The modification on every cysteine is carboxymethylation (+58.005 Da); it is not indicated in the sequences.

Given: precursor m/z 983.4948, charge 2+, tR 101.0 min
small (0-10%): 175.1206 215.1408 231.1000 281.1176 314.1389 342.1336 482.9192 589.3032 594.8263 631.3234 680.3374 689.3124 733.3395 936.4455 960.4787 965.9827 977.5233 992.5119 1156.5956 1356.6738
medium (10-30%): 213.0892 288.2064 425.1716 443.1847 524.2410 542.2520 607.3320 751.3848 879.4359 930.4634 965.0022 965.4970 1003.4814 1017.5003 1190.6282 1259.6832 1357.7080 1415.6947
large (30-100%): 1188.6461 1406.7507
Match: ETETVFAPVIQAGM[Dioxidation]EALK, possible
Labelled peaks: 680.3374 (y6); 879.4359 (y8); 992.5119 (y9); 1188.6461 (y11); 594.8263 (y11^2+); 1259.6832 (y12); 1406.7507 (y13); 231.1000 (b2); 213.0892 (b2-H2O); 342.1336 (b3-H2O); 443.1847 (b4-H2O); 542.2520 (b5-H2O)

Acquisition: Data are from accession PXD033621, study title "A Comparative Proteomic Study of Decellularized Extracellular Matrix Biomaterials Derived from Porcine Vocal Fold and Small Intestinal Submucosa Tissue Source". The sample was prepared from Sus scrofa. Sample conditions: material: small intestinal submucosa; treatment: decellularized (commercial). Proteins were subjected to digestion with trypsin. For these measurements the instrument was Orbitrap Fusion.